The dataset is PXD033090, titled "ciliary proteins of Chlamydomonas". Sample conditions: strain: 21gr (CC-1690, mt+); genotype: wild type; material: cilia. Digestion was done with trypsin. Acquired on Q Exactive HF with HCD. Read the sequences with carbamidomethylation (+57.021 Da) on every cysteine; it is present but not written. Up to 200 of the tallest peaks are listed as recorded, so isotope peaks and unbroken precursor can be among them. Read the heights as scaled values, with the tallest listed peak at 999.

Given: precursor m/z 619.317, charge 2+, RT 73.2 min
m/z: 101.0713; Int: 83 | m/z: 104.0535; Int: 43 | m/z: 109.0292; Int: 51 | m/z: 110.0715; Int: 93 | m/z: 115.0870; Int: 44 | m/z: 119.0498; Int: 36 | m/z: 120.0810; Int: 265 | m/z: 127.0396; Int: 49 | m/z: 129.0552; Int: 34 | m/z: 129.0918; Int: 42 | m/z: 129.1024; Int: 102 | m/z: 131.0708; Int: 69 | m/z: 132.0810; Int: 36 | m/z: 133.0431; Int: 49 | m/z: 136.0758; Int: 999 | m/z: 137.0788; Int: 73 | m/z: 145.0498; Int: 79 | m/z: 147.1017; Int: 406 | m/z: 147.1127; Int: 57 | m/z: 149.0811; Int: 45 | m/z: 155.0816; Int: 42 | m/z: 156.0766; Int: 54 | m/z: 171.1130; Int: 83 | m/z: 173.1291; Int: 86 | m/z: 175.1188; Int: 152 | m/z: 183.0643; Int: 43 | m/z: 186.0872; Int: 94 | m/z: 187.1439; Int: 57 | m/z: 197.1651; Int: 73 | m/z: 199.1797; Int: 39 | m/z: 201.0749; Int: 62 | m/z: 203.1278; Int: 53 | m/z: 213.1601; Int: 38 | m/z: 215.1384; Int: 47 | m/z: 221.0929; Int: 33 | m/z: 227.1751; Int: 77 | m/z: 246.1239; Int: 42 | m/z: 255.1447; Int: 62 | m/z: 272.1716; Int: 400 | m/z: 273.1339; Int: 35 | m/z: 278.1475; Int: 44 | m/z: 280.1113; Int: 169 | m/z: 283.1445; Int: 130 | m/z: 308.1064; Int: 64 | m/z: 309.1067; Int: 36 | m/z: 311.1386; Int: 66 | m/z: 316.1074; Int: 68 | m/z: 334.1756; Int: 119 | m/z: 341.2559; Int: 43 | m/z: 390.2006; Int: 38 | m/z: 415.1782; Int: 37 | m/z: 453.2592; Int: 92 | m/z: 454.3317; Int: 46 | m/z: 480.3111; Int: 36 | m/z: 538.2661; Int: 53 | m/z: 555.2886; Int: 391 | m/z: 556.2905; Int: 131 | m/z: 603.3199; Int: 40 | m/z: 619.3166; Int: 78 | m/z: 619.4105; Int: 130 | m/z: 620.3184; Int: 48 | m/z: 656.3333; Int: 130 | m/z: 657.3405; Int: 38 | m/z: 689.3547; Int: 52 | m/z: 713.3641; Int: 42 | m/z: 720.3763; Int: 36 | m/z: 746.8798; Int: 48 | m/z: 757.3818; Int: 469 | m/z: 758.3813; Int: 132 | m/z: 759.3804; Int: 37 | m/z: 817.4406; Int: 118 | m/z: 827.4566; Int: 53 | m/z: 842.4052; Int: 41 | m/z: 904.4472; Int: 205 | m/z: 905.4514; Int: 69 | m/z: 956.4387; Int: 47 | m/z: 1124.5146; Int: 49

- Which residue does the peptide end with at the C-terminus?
  Arginine, written R.

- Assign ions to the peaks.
  immonium Y	136.0758
y7	757.3818
y2	272.1716
y5	555.2886
immonium F	120.0810
y8	904.4472
y1	175.1188
y7+i	758.3813
y5+i	556.2905
y6	656.3333
internal YF-28	283.1445
b3	334.1756
b2	171.1130
prec^2	619.3166
immonium Y+i	137.0788
y8+i	905.4514
internal YF	311.1386
y2-17	255.1447
y5-17	538.2661
y5^2	278.1475
internal PG	155.0816
y6+i	657.3405
y7+2i	759.3804
internal GY	221.0929

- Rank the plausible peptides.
  #1 LGYFTTPGEPR (confident, 99%)

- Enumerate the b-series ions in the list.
  b2 and b3.

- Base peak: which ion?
  At m/z 136.0758 the ion is immonium Y, which denotes the immonium ion of tyrosine.